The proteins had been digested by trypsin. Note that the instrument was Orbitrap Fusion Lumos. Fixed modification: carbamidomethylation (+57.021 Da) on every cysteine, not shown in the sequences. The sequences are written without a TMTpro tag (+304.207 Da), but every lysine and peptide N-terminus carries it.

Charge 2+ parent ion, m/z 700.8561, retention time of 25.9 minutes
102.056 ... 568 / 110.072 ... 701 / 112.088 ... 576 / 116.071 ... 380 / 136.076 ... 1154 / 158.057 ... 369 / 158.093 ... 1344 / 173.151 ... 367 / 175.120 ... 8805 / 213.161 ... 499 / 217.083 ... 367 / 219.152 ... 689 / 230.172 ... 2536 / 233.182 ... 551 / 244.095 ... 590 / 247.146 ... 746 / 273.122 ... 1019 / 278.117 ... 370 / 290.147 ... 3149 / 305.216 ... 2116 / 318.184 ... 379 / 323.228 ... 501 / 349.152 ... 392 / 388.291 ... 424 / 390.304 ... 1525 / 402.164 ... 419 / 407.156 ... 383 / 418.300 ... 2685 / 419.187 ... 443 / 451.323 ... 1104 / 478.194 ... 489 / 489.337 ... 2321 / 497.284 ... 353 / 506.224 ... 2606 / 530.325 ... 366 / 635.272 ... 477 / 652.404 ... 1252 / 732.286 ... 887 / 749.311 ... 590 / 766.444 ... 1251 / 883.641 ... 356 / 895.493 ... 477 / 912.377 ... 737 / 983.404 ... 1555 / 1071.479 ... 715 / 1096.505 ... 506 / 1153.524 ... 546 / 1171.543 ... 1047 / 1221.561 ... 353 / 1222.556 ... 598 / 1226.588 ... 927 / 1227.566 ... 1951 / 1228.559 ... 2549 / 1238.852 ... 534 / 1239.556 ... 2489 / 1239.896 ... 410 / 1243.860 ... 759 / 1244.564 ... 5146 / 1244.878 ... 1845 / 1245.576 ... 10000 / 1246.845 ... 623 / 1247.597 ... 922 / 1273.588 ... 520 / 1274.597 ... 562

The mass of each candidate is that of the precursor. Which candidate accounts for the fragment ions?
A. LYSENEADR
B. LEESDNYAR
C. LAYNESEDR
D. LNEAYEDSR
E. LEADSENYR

(C)
Matches (b and y ions) = 5 for A, 4 for B, 14 for C, 6 for D and 4 for E.

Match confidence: confident, 99%
What each peak is:
102.056  immonium E
112.088  immonium R-NH3
136.076  immonium Y
158.093  y1-NH3
175.120  y1
217.083  internal ES
244.095  internal NE
273.122  y2-NH3
278.117  internal YN
290.147  y2
305.216  cleaved tag
349.152  internal AYN
390.304  a1
402.164  y3-NH3
407.156  internal YNE
418.300  b1
419.187  y3
478.194  internal AYNE
489.337  b2
506.224  y4
635.272  y5
652.404  b3
732.286  y6-NH3
749.311  y6
766.444  b4
895.493  b5
912.377  y7
983.404  y8
1226.588  b8